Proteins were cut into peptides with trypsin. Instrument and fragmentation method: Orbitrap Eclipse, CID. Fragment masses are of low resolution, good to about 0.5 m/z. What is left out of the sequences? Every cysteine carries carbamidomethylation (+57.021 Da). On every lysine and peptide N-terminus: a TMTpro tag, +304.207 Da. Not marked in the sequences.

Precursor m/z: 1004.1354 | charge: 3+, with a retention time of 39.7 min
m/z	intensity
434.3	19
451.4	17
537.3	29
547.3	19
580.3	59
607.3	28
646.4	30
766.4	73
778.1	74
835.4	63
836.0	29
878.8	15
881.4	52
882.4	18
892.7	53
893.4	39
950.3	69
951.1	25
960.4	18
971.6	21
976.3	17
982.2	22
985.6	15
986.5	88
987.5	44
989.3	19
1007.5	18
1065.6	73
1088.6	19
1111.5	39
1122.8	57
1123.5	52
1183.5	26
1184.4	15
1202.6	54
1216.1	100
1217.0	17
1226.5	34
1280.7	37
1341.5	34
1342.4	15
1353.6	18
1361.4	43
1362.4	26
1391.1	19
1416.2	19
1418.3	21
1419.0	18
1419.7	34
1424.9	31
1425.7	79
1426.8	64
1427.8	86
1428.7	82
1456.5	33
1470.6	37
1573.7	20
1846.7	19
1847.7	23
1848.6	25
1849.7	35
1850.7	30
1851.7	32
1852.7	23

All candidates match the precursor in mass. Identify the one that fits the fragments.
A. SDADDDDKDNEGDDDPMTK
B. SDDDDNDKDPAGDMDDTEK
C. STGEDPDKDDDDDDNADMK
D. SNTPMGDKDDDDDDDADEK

D, i.e. SNTPMGDKDDDDDDDADEK. A count of matched b and y ions gives 6 for A, 4 for B, 8 for C and 20 for D.

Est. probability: 0.99
Fragment ions: {"y1-NH3+": 434.3, "y1+": 451.4, "y2+": 580.3, "b3+": 607.3, "y4+": 766.4, "b9++": 778.1, "b5+ or b10++": 835.4, "y5+": 881.4, "y5+ M+1": 882.4, "b11++": 892.7, "b12++": 950.3, "b7+": 1007.5, "b14++": 1065.6, "y14++": 1088.6, "y7+": 1111.5, "b15++": 1122.8, "y16++": 1202.6, "b17++": 1216.1, "y8+": 1226.5, "b18++": 1280.7, "y9+": 1341.5, "y9+ M+1": 1342.4, "y10+": 1456.5}